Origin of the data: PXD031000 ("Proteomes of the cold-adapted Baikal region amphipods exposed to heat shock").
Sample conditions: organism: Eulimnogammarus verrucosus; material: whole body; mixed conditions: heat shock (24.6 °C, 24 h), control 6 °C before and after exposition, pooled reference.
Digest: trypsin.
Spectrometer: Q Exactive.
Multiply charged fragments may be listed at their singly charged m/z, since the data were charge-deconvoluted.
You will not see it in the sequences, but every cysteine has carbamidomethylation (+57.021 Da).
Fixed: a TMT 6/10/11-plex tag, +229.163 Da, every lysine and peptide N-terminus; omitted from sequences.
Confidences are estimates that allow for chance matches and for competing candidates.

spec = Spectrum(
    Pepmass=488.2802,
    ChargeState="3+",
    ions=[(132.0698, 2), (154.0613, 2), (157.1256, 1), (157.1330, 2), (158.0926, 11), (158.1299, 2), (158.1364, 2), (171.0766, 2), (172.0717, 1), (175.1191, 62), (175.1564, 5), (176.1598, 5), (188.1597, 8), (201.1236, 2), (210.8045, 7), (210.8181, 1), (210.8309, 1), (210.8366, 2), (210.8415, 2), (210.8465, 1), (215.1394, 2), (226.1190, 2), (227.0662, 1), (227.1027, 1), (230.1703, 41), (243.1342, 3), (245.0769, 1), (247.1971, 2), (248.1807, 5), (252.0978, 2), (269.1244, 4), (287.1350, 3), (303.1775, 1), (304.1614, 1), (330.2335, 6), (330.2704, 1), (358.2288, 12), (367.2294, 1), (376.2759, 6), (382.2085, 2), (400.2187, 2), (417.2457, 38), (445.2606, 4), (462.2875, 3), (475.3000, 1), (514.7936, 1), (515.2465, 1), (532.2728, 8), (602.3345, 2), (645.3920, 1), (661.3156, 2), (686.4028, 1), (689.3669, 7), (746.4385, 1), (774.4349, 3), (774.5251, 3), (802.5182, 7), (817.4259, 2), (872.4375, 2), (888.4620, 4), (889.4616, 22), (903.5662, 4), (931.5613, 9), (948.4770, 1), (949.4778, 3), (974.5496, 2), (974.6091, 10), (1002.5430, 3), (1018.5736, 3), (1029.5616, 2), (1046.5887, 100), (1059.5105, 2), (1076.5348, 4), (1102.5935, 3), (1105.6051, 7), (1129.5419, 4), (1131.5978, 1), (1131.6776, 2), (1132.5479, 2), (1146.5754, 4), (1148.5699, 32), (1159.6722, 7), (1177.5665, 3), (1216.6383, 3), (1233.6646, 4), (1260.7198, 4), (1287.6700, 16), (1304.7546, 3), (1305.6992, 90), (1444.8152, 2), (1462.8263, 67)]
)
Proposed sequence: QSKEDLER
Reliability: firm
Chemical formula: C56[13C]8H109N15[15N]2O21 | Precursor error: -0.4 ppm | Intensity explained: 56% | Bond coverage: 7 of 7 | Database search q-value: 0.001 | Precursor neutral mass: 1461.819 Da | Residues the ladder does not order: none
Peak annotations:
ion	m/z
y1-NH3	158.0926
y1	175.1191
tag ion	230.1703
y2-NH3	287.1350
y2	304.1614
a1	330.2335
b1	358.2288
y3-NH3	400.2187
y3	417.2457
b2	445.2606
b5-H2O(2+)	514.7936
y4-NH3	515.2465
y4	532.2728
int. KED	602.3345
y5	661.3156
int. SKED	689.3669
a3	774.5251
b3	802.5182
a4	903.5662
b4	931.5613
y6	1018.5736
b5-NH3	1029.5616
b5	1046.5887
y7	1105.6051
a6	1131.6776
b6	1159.6722
precursor	1462.8263